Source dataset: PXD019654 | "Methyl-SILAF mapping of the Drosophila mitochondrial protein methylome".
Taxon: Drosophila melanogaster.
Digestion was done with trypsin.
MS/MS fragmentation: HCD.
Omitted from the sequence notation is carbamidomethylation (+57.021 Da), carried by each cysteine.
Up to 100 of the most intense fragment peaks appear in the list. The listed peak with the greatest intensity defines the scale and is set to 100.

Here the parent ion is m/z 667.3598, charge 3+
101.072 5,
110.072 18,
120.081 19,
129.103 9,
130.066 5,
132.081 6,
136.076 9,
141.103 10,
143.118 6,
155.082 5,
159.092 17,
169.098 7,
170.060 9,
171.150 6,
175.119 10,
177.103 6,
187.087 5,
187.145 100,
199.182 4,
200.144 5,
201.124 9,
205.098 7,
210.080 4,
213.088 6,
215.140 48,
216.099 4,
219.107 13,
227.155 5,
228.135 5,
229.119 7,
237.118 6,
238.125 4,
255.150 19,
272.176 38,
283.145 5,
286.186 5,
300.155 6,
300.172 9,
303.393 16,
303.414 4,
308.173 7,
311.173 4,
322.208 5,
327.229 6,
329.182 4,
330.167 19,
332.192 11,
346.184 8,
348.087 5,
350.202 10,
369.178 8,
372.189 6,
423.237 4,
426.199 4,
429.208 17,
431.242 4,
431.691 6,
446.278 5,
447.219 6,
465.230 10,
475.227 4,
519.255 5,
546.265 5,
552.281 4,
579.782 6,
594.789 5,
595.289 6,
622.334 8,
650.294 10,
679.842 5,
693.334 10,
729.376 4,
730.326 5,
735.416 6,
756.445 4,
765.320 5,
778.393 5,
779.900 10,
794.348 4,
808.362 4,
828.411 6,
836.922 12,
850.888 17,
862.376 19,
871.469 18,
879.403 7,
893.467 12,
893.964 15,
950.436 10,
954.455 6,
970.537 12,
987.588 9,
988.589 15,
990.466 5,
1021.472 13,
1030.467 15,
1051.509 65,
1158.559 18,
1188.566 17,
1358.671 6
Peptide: TLINTVGIHPTTAEEFTR
How sure: 80%
Alternative assignments: TLLNTVGIHPTTAEEFTR (5%)
Ions assigned, taking the likeliest candidate:
Imm-H	110.072
Imm-F	120.081
y1	175.119
a2	187.145
b2	215.140
internal PTT	300.155
internal GIH	308.173
internal INT-18	311.173
internal INT	329.182
internal NTVG	372.189
y3	423.237
y4	552.281
y10^2+	594.789
y10^2+ 13C	595.289
y12^2+	679.842
y13^2+	729.376
y14^2+	779.900
y15-17^2+	828.411
y15^2+	836.922
y16^2+	893.467
y16^2+ 13C	893.964
y8	954.455
y9	1051.509
y10	1188.566
y12	1358.671
Likely co-fragmented peptide: WILEGQDHAAADFAEGGGR (3+), giving b2 300.172, y4 346.184, y5 475.227, y6 546.265, y7 693.334, y8 808.362, y9 879.403, y10 950.436, y11 1021.472